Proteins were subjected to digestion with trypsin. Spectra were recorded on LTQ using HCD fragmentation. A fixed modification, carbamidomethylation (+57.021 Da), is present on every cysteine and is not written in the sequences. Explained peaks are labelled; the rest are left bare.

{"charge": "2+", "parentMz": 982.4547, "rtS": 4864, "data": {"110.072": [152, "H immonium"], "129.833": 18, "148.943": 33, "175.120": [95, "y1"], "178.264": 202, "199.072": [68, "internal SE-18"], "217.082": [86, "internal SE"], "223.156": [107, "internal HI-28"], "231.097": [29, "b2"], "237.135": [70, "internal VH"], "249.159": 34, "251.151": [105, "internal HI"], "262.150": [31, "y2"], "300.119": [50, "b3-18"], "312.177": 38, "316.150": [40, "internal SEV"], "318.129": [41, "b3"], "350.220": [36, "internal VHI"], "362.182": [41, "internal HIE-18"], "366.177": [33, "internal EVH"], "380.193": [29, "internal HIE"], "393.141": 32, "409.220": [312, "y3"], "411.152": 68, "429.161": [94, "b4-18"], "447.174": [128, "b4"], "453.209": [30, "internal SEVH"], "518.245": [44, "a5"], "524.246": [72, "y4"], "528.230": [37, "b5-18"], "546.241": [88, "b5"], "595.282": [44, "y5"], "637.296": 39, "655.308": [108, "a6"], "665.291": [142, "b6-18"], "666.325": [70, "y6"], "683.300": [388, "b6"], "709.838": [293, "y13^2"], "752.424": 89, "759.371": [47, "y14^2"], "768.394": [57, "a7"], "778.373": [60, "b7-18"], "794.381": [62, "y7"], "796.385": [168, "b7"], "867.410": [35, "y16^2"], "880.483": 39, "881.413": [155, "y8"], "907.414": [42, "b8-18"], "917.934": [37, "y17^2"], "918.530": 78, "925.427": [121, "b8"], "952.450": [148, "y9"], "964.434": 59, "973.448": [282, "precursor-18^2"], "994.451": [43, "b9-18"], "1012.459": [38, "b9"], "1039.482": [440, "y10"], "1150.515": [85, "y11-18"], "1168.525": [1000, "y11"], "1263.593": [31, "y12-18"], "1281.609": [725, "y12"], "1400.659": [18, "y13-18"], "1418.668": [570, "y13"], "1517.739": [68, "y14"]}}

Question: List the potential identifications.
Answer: ETSEVHIESASQAADFSR (confidence 99%)

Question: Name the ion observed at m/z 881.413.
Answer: The identity of the m/z 881.413 peak is y8: the last 8 residues (SQAADFSR), charge 1+.